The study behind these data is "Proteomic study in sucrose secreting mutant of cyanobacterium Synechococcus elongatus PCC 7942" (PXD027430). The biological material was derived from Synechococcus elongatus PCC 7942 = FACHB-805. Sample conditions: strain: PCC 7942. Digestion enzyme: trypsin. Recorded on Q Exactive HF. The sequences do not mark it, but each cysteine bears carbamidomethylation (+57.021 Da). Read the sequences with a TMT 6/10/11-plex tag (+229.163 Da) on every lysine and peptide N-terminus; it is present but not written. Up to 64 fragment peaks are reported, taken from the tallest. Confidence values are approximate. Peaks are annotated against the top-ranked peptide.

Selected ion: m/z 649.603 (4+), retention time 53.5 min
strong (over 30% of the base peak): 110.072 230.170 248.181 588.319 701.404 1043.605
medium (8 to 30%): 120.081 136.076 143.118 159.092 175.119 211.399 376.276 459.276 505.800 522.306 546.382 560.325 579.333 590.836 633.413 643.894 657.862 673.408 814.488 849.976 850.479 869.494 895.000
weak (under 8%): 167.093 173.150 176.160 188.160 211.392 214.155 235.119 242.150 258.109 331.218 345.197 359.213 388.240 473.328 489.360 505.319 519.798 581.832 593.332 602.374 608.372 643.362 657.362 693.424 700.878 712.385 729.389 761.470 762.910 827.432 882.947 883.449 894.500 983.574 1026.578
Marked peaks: {"y1 +R": 175.119, "y7": 1043.605, "y7^2": 522.306, "y8^2 +H": 590.836, "y10^2 +GW": 712.385, "y11^2 +T": 762.910, "y12^2 +E": 827.432, "b2 +GT": 388.240, "b3 +A": 459.276, "b4 +E": 588.319, "b5 +L": 701.404, "b6 +L": 814.488, "y7-17": 1026.578, "y8-18^2": 581.832, "y13-17^2": 882.947, "a4": 560.325, "a5": 673.408, "LQ-28 internal": 214.155, "HP internal": 235.119, "LQ internal": 242.150, "QE internal": 258.109, "PGELKD internal": 869.494, "immonium H": 110.072, "immonium W": 159.092, "tag ion": 230.170, "y13-17^2 M+1": 883.449}
Peptide matches:
1. GTAELLQETGWHPGELKDR (almost certain, 99%)
PTMs: only the fixed ones | Molecular formula: C109[13C]8H185N29[15N]2O35 | Calculated mass: 2594.3858 Da | Matched intensity: 53% | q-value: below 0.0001 | Measured neutral mass: 2594.383 Da | Stretches of unproven order: G1-T2, G10-W11, P13-D18